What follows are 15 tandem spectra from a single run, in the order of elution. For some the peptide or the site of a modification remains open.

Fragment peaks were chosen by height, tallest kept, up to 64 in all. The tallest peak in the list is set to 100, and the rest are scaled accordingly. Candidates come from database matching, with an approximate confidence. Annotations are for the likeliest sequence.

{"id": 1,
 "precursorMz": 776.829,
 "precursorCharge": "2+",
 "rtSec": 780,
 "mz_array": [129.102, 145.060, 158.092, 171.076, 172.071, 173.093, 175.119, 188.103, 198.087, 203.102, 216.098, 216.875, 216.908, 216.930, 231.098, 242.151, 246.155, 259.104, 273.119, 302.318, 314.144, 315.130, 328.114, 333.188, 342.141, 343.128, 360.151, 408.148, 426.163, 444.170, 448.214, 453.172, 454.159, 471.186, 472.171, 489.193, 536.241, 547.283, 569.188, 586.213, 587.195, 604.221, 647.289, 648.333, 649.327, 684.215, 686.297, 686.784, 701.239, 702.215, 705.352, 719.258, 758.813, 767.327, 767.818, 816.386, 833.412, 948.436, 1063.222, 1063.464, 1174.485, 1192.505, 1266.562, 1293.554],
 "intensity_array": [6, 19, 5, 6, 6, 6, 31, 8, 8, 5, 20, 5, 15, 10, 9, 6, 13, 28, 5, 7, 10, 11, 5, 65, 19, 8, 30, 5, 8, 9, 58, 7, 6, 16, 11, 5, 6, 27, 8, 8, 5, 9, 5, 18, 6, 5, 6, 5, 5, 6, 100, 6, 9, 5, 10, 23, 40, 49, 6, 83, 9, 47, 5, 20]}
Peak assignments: 705.352 is y7 | 1063.464 is y10 | 333.188 is y3 | 448.214 is y4 | 948.436 is y9 | 1192.505 is y11 | 833.412 is y8 | 175.119 is y1 | 360.151 is b4 | 259.104 is b3 | 547.283 is y5 | 816.386 is y8-NH3 | 216.098 is internal NT | 1293.554 is y12 | 342.141 is b4-H2O | 145.060 is b2 | 648.333 is y6 | 471.186 is b5-H2O | 246.155 is y2 | 472.171 is b5-NH3 | 767.818 is p-NH3++ | 231.098 is internal TE | 1174.485 is y11-H2O | 604.221 is b6 | 188.103 is internal NT-CO | 343.128 is b4-NH3 | 198.087 is internal NT-H2O | 586.213 is b6-H2O | 172.071 is internal GN | 702.215 is b7-NH3 | 273.119 is internal GNT | 587.195 is b6-NH3 | 701.239 is b7-H2O | 158.092 is y1-NH3 | 489.193 is b5 | 767.327 is p-H2O++ | 203.102 is internal TE-CO
Likeliest peptide: SGNTEDDQGTVDSAR isolated at M+1 (confidence 0.99)

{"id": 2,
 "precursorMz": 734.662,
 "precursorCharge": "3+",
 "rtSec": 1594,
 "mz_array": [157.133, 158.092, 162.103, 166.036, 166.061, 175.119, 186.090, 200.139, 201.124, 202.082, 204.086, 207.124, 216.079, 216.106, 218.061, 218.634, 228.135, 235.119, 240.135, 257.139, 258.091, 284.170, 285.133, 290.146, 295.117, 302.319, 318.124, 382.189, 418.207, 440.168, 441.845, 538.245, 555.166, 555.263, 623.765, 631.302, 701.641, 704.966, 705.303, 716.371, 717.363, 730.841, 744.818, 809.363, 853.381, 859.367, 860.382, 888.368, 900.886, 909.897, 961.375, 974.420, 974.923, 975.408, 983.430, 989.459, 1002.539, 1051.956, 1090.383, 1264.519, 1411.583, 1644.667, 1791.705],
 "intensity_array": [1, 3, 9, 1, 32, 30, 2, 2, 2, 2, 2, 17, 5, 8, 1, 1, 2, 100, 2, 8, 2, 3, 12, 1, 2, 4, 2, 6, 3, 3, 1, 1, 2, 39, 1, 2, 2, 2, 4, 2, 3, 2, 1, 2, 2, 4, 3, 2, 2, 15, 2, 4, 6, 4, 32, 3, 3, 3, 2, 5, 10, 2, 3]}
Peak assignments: 235.119 is b2 | 555.263 is y4 | 983.430 is y15++ | 175.119 is y1 | 207.124 is a2 | 909.897 is y14++ | 285.133 is internal HF | 257.139 is internal HF-CO | 382.189 is b3 | 974.923 is y15-NH3++ | 859.367 is y13++ | 974.420 is y15-H2O++ | 1051.956 is y16++ | 158.092 is y1-NH3 | 418.207 is y3 | 701.641 is y16+++ | 1090.383 is y8 | 900.886 is y14-H2O++ | 961.375 is y7 | 538.245 is y4-NH3 | 290.146 is y2 | 623.765 is y9++
Likeliest peptide: PHFTTEQIREC(cam)MDHQDR isolated at M+2 (confidence 0.99)

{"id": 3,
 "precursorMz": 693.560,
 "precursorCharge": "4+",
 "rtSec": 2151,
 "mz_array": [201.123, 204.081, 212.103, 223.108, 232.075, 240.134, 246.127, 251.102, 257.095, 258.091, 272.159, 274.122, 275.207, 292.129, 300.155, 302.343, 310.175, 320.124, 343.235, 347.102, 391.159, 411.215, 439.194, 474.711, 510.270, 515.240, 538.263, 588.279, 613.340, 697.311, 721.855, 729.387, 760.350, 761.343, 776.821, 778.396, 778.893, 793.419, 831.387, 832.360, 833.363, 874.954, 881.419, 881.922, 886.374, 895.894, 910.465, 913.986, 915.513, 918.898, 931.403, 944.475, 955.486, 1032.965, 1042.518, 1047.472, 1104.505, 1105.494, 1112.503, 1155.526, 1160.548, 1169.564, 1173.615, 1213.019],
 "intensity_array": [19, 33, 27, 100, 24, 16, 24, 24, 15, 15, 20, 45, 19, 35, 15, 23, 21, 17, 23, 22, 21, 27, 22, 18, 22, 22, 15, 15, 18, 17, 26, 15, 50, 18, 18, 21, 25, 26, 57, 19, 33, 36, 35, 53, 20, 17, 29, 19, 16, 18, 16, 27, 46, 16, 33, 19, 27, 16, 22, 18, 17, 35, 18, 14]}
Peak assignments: 831.387 is y7 | 760.350 is y6 | 274.122 is b2 | 292.129 is internal AGY | 833.363 is b16++ | 944.475 is y8 | 1104.505 is y9 | 246.127 is a2 | 347.102 is internal C(cam)AD | 310.175 is y2 | 918.898 is y16++ | 1155.526 is y21++ | 1032.965 is y18++ | 588.279 is y10++ | 300.155 is internal AVE | 1213.019 is y22++
Likeliest peptide: IC(cam)ADSSAVEHIGHC(cam)GAC(cam)LAGYETYK isolated at M+2 (confidence 0.90)

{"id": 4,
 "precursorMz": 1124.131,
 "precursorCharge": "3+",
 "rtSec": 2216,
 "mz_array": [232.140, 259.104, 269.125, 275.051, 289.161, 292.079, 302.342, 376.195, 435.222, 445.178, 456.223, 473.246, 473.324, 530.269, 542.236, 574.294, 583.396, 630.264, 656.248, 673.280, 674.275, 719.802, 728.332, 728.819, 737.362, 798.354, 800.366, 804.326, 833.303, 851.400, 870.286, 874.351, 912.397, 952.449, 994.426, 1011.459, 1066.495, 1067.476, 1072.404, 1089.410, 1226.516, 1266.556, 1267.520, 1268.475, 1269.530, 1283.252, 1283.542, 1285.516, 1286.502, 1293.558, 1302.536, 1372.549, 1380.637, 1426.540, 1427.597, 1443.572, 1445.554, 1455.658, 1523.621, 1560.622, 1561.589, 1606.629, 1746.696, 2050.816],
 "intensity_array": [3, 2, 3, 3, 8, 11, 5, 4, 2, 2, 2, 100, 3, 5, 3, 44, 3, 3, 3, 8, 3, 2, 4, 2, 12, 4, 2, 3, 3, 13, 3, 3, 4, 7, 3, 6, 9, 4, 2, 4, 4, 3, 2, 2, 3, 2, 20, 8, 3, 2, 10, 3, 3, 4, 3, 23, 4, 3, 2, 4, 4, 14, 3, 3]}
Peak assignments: 473.246 is y5 | 574.294 is y6 | 1443.572 is y13 | 1283.542 is y12 | 1606.629 is y14 | 851.400 is y8 | 737.362 is y7 | 292.079 is b2 | 1302.536 is b11 | 1066.495 is y10 | 1285.516 is b11-NH3 | 673.280 is b6 | 289.161 is y3 | 952.449 is y9 | 1226.516 is y11 | 1089.410 is b9 | 1560.622 is b14 | 376.195 is y4 | 1426.540 is y13-NH3 | 542.236 is internal PNGLC(cam) | 232.140 is y2 | 833.303 is b7 | 656.248 is b6-NH3 | 1372.549 is b12-NH3 | 269.125 is internal PNG | 1072.404 is b9-NH3 | 456.223 is y5-NH3 | 259.104 is internal SGN
Likeliest peptide: MC(cam)PNGLC(cam)QQNVSGNW(ox)YC(cam)GC(cam)NTNYTPSGGR isolated at M+2 (confidence 0.90)

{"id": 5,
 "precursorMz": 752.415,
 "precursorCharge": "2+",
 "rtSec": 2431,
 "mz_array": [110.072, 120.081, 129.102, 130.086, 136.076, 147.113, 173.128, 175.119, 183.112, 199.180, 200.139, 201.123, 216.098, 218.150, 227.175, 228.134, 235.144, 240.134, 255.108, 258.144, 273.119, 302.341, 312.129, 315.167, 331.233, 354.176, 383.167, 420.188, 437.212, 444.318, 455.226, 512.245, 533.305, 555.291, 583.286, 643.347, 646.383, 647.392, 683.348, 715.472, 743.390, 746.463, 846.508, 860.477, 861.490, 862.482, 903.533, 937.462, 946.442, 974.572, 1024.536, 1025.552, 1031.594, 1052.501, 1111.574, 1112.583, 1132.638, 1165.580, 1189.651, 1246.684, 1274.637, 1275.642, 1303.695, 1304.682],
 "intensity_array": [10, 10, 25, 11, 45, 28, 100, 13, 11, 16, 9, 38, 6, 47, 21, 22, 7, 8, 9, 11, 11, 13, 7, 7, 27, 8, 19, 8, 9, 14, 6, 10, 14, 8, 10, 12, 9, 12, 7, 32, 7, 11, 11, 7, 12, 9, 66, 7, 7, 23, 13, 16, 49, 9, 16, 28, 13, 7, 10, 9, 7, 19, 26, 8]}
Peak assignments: 173.128 is a2 | 903.533 is y9 | 1031.594 is y11 | 218.150 is y2 | 201.123 is b2 | 715.472 is y7 | 147.113 is y1 | 331.233 is y3 | 1303.695 is y15 | 129.102 is y1-H2O | 974.572 is y10 | 228.134 is internal LGG | 227.175 is internal LL | 199.180 is internal LL-CO | 444.318 is y4 | 1132.638 is y12 | 643.347 is y15-H2O++ | 130.086 is y1-NH3 | 846.508 is y8 | 183.112 is b2-H2O | 258.144 is b3 | 273.119 is internal GGGT | 1189.651 is y13 | 583.286 is b8-H2O | 512.245 is b7-H2O | 1246.684 is y14 | 200.139 is y2-H2O | 354.176 is b5-H2O | 240.134 is b3-H2O | 315.167 is b4 | 455.226 is b6-H2O | 216.098 is internal GGT
Likeliest peptide: SLGGGTGAGMGTLLIAK (confidence 0.99)

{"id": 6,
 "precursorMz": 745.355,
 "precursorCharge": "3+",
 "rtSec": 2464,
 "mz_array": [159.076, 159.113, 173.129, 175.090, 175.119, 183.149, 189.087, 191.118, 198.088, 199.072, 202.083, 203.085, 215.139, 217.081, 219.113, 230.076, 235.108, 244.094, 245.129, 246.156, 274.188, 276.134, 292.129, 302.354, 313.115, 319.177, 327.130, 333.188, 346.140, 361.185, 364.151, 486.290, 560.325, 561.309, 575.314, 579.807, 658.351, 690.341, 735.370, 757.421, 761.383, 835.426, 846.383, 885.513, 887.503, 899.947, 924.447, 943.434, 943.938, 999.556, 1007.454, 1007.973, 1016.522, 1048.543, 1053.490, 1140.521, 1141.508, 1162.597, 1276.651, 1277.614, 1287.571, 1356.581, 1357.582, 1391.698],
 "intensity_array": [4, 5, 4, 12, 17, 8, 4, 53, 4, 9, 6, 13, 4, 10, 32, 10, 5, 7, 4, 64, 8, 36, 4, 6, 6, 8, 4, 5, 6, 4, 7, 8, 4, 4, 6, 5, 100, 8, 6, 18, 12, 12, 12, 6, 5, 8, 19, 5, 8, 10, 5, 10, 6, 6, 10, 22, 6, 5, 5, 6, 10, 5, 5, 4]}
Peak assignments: 658.351 is y6 | 246.156 is y2 | 191.118 is a2 | 276.134 is b3 | 219.113 is b2 | 757.421 is y7 | 175.119 is y1 | 217.081 is internal SE | 230.076 is internal DN | 999.556 is y9 | 199.072 is internal SE-H2O | 943.938 is y16++ isotope | 364.151 is internal SEF | 346.140 is internal SEF-H2O | 202.083 is internal DN-CO | 885.513 is y8 | 943.434 is y16++ | 1276.651 is y11 | 189.087 is internal SE-CO | 159.076 is internal AS | 1391.698 is y12 | 361.185 is y3
Likeliest peptide: FAGASEFMDNYNKVPSIDAR isolated at M+2 (confidence 0.99)

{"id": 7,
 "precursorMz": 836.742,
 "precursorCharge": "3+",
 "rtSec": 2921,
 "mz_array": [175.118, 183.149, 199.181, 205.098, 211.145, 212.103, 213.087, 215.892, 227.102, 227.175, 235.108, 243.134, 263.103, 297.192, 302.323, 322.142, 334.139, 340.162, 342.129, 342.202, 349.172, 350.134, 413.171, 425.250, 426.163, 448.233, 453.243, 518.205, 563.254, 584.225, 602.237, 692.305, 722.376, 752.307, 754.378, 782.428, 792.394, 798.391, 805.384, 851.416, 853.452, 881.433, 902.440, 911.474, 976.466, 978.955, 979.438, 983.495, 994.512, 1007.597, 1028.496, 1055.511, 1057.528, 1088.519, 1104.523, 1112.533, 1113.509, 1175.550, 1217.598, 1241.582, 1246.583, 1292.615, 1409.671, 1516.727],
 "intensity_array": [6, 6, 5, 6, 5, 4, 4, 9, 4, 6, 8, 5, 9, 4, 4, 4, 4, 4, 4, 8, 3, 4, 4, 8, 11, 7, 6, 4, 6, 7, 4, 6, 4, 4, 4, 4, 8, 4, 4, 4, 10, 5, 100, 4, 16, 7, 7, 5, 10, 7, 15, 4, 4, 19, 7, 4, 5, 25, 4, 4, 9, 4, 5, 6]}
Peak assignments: 1028.496 is y19++ | 425.250 is a6 | 792.394 is y8 | 978.955 is y18++ | 453.243 is b6 | 340.162 is b5 | 349.172 is y3
Likeliest peptide: AGGPGIVTTDAFETYHVGMAALSDK (confidence 0.90)

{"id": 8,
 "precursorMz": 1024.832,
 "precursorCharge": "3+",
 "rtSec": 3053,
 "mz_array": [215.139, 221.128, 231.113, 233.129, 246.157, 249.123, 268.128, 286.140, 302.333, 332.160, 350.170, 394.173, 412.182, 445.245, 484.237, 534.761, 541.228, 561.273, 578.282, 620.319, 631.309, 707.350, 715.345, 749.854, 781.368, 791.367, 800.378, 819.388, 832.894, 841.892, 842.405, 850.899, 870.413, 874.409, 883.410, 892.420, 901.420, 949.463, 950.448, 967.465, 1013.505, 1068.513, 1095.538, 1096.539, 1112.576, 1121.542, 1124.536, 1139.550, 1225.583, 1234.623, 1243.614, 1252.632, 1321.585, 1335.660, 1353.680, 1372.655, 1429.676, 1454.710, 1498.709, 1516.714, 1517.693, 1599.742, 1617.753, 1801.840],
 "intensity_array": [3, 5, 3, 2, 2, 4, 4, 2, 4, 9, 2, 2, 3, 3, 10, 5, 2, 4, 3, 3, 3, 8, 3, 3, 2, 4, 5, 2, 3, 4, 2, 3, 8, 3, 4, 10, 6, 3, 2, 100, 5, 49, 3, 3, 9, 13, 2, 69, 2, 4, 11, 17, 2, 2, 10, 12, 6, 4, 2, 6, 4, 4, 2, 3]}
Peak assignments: 967.465 is y8 | 1139.550 is y10 | 1068.513 is y9 | 1252.632 is y11 | 1121.542 is y10-H2O | 1372.655 is b12 | 1243.614 is b11 | 1353.680 is y12 | 484.237 is y8++ | 332.160 is b3-H2O | 1112.576 is b10 | 870.413 is y7 | 707.350 is y6 | 1516.714 is b14 | 901.420 is b17-H2O++ | 1429.676 is b13 | 1013.505 is b9 | 534.761 is y9++ | 800.378 is b15-H2O++ | 221.128 is a2 | 1234.623 is y11-H2O | 1599.742 is b15-H2O | 249.123 is b2 | 561.273 is y10-H2O++ | 749.854 is b14-H2O++ | 850.899 is b16-H2O++ | 620.319 is y5 | 215.139 is internal TI | 445.245 is b4-H2O | 1801.840 is b17-H2O | 231.113 is b2-H2O | 949.463 is y8-H2O | 578.282 is b5 | 715.345 is b13++ | 1096.539 is b10-NH3 isotope | 631.309 is b6-H2O | 1095.538 is b10-NH3 | 950.448 is y8-NH3 | 1617.753 is b15 | 246.157 is y2 | 1498.709 is b14-H2O | 350.170 is b3 | 1335.660 is y12-H2O
Likeliest peptide: FTTIDALNHVMEGSTTTIATPYSC(cam)TLAR isolated at M+1 (confidence 0.99)

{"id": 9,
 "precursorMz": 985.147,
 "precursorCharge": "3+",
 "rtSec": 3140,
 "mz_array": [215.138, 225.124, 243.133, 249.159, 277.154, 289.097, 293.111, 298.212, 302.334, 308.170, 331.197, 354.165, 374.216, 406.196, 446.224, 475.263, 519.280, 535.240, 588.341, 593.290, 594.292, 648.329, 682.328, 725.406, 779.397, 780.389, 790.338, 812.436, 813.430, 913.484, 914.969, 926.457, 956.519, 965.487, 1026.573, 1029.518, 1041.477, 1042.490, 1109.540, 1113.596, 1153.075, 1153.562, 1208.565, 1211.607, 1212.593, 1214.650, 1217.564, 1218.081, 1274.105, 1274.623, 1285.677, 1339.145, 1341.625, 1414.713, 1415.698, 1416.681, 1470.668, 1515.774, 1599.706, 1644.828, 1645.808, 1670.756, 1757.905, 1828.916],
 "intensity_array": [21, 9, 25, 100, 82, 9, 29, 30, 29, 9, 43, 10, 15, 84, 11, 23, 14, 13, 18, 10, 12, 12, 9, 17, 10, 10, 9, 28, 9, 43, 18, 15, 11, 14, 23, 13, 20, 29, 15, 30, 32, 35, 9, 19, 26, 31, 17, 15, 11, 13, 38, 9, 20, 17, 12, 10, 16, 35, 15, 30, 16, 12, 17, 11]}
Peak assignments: 249.159 is a2 | 406.196 is b3 | 277.154 is b2 | 913.484 is y8 | 1285.677 is y12 | 1515.774 is y14 | 1153.075 is y21++ | 1214.650 is y11 | 1644.828 is y15 | 1113.596 is y10 | 293.111 is internal YE | 812.436 is y7 | 243.133 is internal EL | 1026.573 is y9 | 475.263 is y4 | 215.138 is internal LT | 914.969 is y17++ | 588.341 is y5 | 1757.905 is y16 | 1217.564 is y22++ | 1414.713 is y13 | 725.406 is y6 | 374.216 is y3 | 1109.540 is y20++ | 519.280 is b4 | 965.487 is y18++ | 535.240 is internal YELE | 1029.518 is y19++ | 648.329 is b5 | 1274.105 is y23++ | 1828.916 is y17 | 289.097 is internal C(cam)Q | 1208.565 is y22-H2O++ | 225.124 is internal EL-H2O
Likeliest peptide: LYELESC(cam)QTALETEATSLTSHLTAQR isolated at M+1 (confidence 0.99)

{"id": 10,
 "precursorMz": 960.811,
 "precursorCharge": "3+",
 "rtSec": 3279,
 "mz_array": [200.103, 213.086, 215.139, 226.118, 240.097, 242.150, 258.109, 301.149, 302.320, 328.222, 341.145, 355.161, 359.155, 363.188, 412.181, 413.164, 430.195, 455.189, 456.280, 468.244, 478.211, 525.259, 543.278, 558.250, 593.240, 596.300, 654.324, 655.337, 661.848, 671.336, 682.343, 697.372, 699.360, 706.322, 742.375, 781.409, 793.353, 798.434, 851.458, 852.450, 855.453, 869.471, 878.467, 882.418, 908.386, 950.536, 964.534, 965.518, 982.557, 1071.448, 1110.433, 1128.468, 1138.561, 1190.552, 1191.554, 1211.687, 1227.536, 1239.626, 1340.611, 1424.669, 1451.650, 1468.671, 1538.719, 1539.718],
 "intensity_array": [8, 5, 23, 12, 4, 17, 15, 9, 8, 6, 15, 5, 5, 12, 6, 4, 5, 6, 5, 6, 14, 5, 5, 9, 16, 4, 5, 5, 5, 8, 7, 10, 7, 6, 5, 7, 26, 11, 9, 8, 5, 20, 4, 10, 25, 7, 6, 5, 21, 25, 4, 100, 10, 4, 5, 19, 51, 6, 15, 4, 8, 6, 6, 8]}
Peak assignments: 1128.468 is y10 | 1227.536 is y11 | 793.353 is y7 | 1071.448 is y9 | 908.386 is y8 | 215.139 is b2 | 982.557 is b9 | 869.471 is b8 | 242.150 is internal LQ | 593.240 is y5 | 1340.611 is y12 | 341.145 is internal QET-H2O | 258.109 is internal QE | 478.211 is y4 | 363.188 is y3 | 798.434 is b7 | 851.458 is b8-H2O | 301.149 is internal TAQ | 200.103 is internal AQ | 852.450 is b8-NH3 | 1539.718 is y14 | 1451.650 is y13-NH3 | 699.360 is b6 | 682.343 is b6-NH3 | 781.409 is b7-NH3 | 328.222 is b3 | 1468.671 is y13 | 706.322 is y6 | 964.534 is b9-H2O | 359.155 is internal QET | 430.195 is internal QETA | 456.280 is b4 | 965.518 is b9-NH3 | 240.097 is internal QE-H2O
Likeliest peptide: TLLQNEVAIQETAQLVGYDSLDDSEK isolated at M+1 (confidence 0.98)

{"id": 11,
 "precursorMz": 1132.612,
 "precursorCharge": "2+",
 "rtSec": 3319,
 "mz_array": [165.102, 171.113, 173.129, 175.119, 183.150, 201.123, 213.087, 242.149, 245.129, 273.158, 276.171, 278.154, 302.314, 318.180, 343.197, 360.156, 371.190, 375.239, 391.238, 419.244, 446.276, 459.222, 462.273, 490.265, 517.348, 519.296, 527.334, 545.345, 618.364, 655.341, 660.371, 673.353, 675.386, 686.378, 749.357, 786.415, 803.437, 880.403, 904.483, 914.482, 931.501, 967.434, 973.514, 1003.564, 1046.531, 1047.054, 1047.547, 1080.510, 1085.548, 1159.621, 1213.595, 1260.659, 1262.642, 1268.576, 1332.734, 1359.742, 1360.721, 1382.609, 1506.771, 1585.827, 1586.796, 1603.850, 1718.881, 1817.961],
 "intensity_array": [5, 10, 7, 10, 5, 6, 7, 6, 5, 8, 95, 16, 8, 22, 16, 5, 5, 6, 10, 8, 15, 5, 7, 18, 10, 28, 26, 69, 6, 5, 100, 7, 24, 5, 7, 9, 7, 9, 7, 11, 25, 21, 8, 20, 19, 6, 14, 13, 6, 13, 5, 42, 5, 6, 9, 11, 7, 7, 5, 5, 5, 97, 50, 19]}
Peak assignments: 660.371 is b6 | 1603.850 is y15 | 276.171 is internal FK | 545.345 is b5 | 1718.881 is y16 | 1260.659 is y12 | 519.296 is y5 | 527.334 is b5-H2O | 931.501 is y9 | 675.386 is y7 | 318.180 is b3 | 1003.564 is b9 | 1817.961 is y17 | 1046.531 is y10 | 490.265 is internal FKVD | 343.197 is internal KVD | 278.154 is y2 | 446.276 is b4 | 1047.547 is y19++ isotope | 1159.621 is y11 | 1359.742 is y13 | 914.482 is y9-NH3 | 517.348 is a5 | 391.238 is y3 | 171.113 is b2 | 1332.734 is b12 | 786.415 is y8-NH3 | 973.514 is y18++ | 213.087 is internal DP | 904.483 is b8 | 673.353 is internal PFVTLD | 462.273 is y4 | 803.437 is y8 | 173.129 is internal VT-CO | 618.364 is y6 | 201.123 is internal VT | 375.239 is internal FKV | 1047.054 is y19++ | 242.149 is internal GAL | 459.222 is internal VDPF | 360.156 is internal DPF | 245.129 is internal PF | 1585.827 is y15-H2O
Likeliest peptide: GIFKVDPFVTLDQQGVGALMK isolated at M+1 (confidence 0.99)

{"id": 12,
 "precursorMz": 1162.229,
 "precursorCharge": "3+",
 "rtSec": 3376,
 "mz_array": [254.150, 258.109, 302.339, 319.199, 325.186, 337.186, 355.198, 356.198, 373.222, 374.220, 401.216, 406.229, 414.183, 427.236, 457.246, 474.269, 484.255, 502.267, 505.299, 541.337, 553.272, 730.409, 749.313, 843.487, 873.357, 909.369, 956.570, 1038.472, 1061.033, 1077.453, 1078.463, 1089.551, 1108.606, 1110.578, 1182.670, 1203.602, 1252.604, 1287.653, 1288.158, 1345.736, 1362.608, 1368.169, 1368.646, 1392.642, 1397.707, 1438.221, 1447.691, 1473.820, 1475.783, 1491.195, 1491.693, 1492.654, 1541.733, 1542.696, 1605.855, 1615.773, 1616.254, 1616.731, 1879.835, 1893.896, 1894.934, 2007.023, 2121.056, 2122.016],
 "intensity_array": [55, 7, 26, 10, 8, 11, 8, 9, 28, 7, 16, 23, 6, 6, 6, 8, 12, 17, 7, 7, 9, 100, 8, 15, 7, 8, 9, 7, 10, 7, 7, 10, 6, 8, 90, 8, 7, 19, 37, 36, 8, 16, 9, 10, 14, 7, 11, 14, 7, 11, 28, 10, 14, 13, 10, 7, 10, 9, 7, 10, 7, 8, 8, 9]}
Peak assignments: 730.409 is y7 | 1182.670 is y11 | 254.150 is b3 | 1288.158 is y22++ isotope | 1345.736 is y12 | 373.222 is a4 | 1491.693 is y25++ isotope | 406.229 is y4 | 1287.653 is y22++ | 502.267 is b5 | 401.216 is b4 | 843.487 is y8 | 1473.820 is y13 | 1541.733 is y26++ | 484.255 is b5-H2O | 1447.691 is y24++ | 1491.195 is y25++ | 319.199 is y3 | 1061.033 is y18++ | 1368.646 is b23-NH3++ | 956.570 is y9 | 325.186 is internal PQV | 1110.578 is y19++ | 1203.602 is y20++ | 2007.023 is y17 | 2121.056 is y18 | 474.269 is a5 | 909.369 is b8 | 1362.608 is b12 | 1078.463 is b10 isotope | 1077.453 is b10 | 505.299 is y5
Likeliest peptide: GPVFTSC(cam)C(cam)PAWVNLC(cam)EMKYPELLPQVSTAK isolated at M+2 (confidence 0.99)

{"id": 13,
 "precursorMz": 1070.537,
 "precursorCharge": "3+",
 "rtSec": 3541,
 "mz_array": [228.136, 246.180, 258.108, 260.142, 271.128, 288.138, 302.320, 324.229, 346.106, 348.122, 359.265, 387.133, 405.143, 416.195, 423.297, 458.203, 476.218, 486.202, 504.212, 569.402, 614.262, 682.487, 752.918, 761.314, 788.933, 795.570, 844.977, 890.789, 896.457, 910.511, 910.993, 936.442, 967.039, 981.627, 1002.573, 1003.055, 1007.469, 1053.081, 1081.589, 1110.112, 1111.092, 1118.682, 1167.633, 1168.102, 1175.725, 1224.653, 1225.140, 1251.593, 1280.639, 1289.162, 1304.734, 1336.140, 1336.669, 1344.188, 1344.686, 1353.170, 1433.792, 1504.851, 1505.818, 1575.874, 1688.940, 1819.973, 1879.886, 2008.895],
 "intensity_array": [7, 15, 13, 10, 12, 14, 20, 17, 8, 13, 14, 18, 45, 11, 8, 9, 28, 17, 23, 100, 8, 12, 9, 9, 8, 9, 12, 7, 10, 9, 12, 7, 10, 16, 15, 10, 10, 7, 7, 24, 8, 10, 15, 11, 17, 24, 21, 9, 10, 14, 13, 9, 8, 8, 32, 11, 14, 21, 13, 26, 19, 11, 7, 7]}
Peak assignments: 569.402 is y5 | 405.143 is b4 | 1344.686 is y26-NH3++ | 476.218 is a5 | 1575.874 is y15 | 1224.653 is y24++ | 1110.112 is y22++ | 504.212 is b5 | 1504.851 is y14 | 1688.940 is y16 | 387.133 is b4-H2O | 324.229 is internal IIP | 486.202 is b5-H2O | 1175.725 is y11 | 981.627 is y9 | 246.180 is y2 | 1002.573 is y19++ | 1167.633 is y23++ | 288.138 is internal MGV | 1289.162 is y25++ | 1433.792 is y13 | 359.265 is y3 | 258.108 is internal QE | 348.122 is b3 | 1304.734 is y12 | 682.487 is y6 | 844.977 is y16++ | 1353.170 is y26++ | 1819.973 is y17 | 416.195 is internal MGVQ | 1118.682 is y10 | 967.039 is y18++ | 1280.639 is y25-NH3++ | 910.511 is y17++ | 795.570 is y7 | 752.918 is y14++ | 761.314 is b7 | 423.297 is internal PLLV | 1344.188 is y26-H2O++ | 614.262 is b6-H2O | 1081.589 is y21++ | 228.136 is internal VQ | 1053.081 is y20++
Likeliest peptide: SEMGVQENDGGTALMLAAEEGHADIIPLLVK isolated at M+1 (confidence 0.99)

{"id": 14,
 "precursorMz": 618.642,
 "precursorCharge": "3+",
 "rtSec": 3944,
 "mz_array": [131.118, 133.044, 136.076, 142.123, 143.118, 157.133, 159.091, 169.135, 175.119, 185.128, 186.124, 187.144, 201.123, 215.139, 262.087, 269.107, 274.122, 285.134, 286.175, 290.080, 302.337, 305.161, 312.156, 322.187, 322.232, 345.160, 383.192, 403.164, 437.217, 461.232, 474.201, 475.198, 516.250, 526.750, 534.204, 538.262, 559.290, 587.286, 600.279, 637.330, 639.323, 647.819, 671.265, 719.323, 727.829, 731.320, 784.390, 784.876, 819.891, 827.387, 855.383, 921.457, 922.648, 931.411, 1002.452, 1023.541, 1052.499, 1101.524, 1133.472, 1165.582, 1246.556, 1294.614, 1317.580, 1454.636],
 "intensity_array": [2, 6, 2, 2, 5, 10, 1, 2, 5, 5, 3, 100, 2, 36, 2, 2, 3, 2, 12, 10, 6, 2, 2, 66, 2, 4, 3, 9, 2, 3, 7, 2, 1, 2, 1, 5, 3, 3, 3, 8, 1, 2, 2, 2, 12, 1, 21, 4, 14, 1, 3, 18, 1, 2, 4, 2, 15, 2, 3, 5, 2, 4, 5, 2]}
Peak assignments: 187.144 is a2 | 322.187 is y2 | 215.139 is b2 | 784.390 is y6 | 921.457 is y7 | 1052.499 is y8 | 819.891 is y13++ | 727.829 is y11++ | 286.175 is b3 | 157.133 is internal LA-CO | 290.080 is internal C(cam)E | 403.164 is internal LC(cam)E | 637.330 is y5 | 474.201 is internal ALC(cam)E | 133.044 is imm C(cam) | 538.262 is y4 | 175.119 is y1 | 185.128 is internal LA | 1165.582 is y9 | 1294.614 is y10 | 345.160 is internal ALC(cam) | 274.122 is internal LC(cam) | 461.232 is y7++ | 559.290 is b5 | 305.161 is y2-NH3 | 719.323 is y11-NH3++ | 526.750 is y8++ | 269.107 is internal MH | 647.819 is y10++ | 285.134 is internal HF | 437.217 is y3 | 262.087 is internal C(cam)E-CO | 201.123 is internal VT | 534.204 is internal C(cam)EIM | 516.250 is internal LC(cam)EI
Likeliest peptide: TLALC(cam)EIMHFVTDFR isolated at M+1 (confidence 0.99)

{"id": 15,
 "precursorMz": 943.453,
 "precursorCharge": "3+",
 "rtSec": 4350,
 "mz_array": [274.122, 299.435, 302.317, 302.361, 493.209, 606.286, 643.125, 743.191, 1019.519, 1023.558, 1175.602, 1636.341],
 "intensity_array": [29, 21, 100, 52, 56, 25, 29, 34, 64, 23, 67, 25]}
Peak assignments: 1175.602 is y12 | 1019.519 is y10 | 493.209 is y4 | 274.122 is b2 | 606.286 is y5
Likeliest peptide: LC(cam)MYANGTTLGADNGIGVSAALAIAC(cam)DK isolated at M+1 (confidence 0.50) or LC(cam)MYANGTTLGADN(deam)GIGVSAALAIAC(cam)DK (confidence 0.05)
A deamidated peptide is hard to tell from a heavier isotope of the unmodified one.

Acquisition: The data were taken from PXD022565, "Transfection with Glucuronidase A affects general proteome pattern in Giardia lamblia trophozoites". The specimen is from Giardia duodenalis assemblage B. Recorded for this sample: strain: WBC6; material: trophozoites; genotype: wild type (untransfected); medium: modified TYI-S-33. Digest: trypsin. Fragmentation was carried out by HCD, with Q Exactive HF as the instrument.